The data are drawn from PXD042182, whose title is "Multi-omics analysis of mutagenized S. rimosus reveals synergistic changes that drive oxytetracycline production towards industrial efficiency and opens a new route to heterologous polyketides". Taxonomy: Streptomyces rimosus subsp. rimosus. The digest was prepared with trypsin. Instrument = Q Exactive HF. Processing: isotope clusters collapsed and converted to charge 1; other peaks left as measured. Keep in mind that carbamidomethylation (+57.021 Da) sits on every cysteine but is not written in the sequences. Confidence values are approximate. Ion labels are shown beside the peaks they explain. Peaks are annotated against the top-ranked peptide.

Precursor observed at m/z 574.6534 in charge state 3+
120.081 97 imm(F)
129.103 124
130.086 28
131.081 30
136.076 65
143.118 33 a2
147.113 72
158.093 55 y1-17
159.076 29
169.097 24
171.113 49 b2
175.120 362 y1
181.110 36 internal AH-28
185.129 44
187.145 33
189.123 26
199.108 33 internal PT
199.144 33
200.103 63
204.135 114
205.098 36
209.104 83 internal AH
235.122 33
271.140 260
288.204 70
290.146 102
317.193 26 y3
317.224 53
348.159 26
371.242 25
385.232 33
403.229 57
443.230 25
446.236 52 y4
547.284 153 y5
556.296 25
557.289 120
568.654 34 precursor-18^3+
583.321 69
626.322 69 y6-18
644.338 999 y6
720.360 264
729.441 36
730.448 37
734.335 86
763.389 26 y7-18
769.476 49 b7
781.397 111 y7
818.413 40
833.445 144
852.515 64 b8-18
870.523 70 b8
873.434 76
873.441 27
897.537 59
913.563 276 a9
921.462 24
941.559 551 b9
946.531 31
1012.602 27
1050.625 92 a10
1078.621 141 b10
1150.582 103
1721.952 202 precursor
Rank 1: LGVRPVFTAHPTEAAR (99%)
Modified residues: none; Share of listed intensity explained: 59%; Backbone bonds with an ion: 9 of 15; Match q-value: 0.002; Protein: Phosphoenolpyruvate carboxylase (ppc, A0ABY3Z4W4); Observed mass: 1720.938 Da; Specificity: one end was not made by the enzyme